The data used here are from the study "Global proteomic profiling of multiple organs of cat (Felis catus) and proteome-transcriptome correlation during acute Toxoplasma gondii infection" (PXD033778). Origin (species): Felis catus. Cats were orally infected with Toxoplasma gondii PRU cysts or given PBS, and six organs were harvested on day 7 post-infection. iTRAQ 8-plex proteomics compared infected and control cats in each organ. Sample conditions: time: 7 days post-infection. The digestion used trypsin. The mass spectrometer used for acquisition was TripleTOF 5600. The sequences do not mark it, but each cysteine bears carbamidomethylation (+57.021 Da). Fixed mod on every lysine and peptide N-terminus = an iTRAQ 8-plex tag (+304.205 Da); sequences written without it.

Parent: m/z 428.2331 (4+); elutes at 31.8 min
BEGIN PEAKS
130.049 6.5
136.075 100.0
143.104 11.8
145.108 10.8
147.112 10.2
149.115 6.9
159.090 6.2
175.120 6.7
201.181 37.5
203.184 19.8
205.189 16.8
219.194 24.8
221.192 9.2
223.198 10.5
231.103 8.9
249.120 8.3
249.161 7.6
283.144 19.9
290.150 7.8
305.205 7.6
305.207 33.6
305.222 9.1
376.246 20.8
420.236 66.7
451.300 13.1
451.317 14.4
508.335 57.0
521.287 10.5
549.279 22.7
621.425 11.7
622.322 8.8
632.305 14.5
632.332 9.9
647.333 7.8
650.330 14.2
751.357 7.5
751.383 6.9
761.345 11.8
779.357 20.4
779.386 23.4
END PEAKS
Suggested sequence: DETEFYLGK
Estimated probability: 0.99
Modifications: only the fixed ones
Calculated monoisotopic mass: 1708.9133 Da
Backbone bonds with an ion: 7 of 8
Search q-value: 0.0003
Order not shown by the fragments: F5-Y6
Interpreted peaks: 136.08 immonium Y, 420.24 b1, 451.32 y1, 508.34 y2, 521.29 a2, 549.28 b2, 621.43 y3, 650.33 b3, 779.39 b4